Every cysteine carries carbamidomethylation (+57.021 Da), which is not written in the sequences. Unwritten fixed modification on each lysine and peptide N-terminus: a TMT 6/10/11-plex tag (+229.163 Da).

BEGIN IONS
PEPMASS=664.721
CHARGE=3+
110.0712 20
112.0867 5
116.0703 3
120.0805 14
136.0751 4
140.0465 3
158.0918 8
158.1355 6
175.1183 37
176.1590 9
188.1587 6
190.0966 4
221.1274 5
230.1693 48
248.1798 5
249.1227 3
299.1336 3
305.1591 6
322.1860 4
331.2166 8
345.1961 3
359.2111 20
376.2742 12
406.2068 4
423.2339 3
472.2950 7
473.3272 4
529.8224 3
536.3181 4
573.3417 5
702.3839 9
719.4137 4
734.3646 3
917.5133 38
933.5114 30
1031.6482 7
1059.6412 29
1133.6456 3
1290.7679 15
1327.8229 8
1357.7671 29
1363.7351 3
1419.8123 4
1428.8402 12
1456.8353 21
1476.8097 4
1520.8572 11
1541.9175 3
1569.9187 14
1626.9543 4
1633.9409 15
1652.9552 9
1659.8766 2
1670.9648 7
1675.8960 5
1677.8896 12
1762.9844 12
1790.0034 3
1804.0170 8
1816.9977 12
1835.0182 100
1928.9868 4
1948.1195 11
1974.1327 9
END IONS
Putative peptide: EITEKPSNVLTFR - 0.99
Mods: only the fixed ones; Elemental formula: C84[13C]8H152N20[15N]2O26; Bond coverage: 10 of 12; Protein's organism: Nematostella vectensis; Observed mass: 1991.141 Da; Residues the ladder does not order: P6-N8
What each peak is:
m/z 175.12: y1
m/z 322.19: y2
m/z 423.23: y3
m/z 536.32: y4
m/z 933.51: y8
m/z 1290.77: y9
m/z 1419.81: y10
m/z 1520.86: y11
m/z 1633.94: y12
m/z 359.21: b1
m/z 472.30: b2
m/z 573.34: b3
m/z 702.38: b4
m/z 1059.64: b5
m/z 1357.77: b8
m/z 1456.84: b9
m/z 1569.92: b10
m/z 1670.96: b11
m/z 158.09: y1-NH3
m/z 305.16: y2-NH3
m/z 406.21: y3-NH3
m/z 1652.96: b11-H2O
m/z 331.22: a1
m/z 1031.65: a5
m/z 1428.84: a9
m/z 1541.92: a10
m/z 221.13: int(TF-CO)
m/z 249.12: int(TF)
m/z 299.13: int(PSN)
m/z 112.09: R-NH3 immonium
m/z 120.08: F immonium
m/z 230.17: cleaved tag

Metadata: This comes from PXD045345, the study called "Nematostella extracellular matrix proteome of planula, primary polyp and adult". The sample is from Nematostella vectensis. Recorded for this sample: material: decellularized mesoglea (extracellular matrix). Digestion enzyme: trypsin. The spectra were recorded on Q Exactive.